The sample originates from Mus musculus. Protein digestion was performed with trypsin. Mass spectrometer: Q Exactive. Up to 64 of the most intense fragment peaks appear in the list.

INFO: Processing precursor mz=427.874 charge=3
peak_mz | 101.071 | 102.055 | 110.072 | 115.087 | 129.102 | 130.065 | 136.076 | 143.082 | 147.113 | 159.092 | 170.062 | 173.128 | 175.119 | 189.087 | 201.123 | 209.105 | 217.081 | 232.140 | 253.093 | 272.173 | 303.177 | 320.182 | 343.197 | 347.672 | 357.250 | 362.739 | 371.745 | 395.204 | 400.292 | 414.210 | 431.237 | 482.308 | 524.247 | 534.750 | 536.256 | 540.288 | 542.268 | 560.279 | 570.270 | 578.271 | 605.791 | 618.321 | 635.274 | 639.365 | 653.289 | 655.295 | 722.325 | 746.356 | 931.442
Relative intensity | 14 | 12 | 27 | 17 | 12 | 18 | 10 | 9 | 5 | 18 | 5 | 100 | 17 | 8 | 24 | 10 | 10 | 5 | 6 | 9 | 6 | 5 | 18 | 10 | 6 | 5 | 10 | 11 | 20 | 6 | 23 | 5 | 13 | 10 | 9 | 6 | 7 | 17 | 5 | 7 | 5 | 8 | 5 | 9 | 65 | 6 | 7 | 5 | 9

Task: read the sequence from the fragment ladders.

The uncharged mass of the precursor at m/z 427.874 (3+) is 1280.600 Da.

The y series is read from the C-terminus and starts from water plus a proton (19.018):
y1 175.119: +156.101 = R
y2 303.177: +128.058 = Q
y3 431.237: +128.060 = Q
y4 560.279: +129.042 = E
y5 746.356: +186.077 = W
y7 931.442: +185.086 = a gap that fits A + N, or G + Q (order open)
Mass difference, last y ion to MH+: 350.17 = residues left unassigned

The b ladder begins at 1.007 (a proton) and is read from the N-terminus:
b2 143.082: +142.075 = maybe A + A
b ion 536.256: +393.174 = residues left unassigned
b ion 722.325: +186.069 = W

Given the precursor mass, the b ion at 143.082 and the y ion at 931.442 break bonds that are 208.09 apart: a gap that fits A + H (order open)

From these steps alone: [142.075 Da][208.09 Da][185.086 Da]WEQQR.

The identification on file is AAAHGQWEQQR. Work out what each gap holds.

142.075 = AA (calculated 142.074)
208.09 = AH (calculated 208.096)
185.086 = GQ (calculated 185.080)
Its calculated mass is 1280.601 Da, and the precursor gives 1280.600.

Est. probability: 99%
Explained peaks: 101.071 is imm. Q, 102.055 is imm. E, 110.072 is imm. H, 115.087 is a2, 143.082 is b2, 159.092 is imm. W, 175.119 is y1, 303.177 is y2, 414.210 is y3-NH3, 431.237 is y3, 534.750 is y8²⁺, 536.256 is b6, 542.268 is y4-H2O, 560.279 is y4, 570.270 is y9²⁺, 605.791 is y10²⁺, 722.325 is b7, 746.356 is y5, 931.442 is y7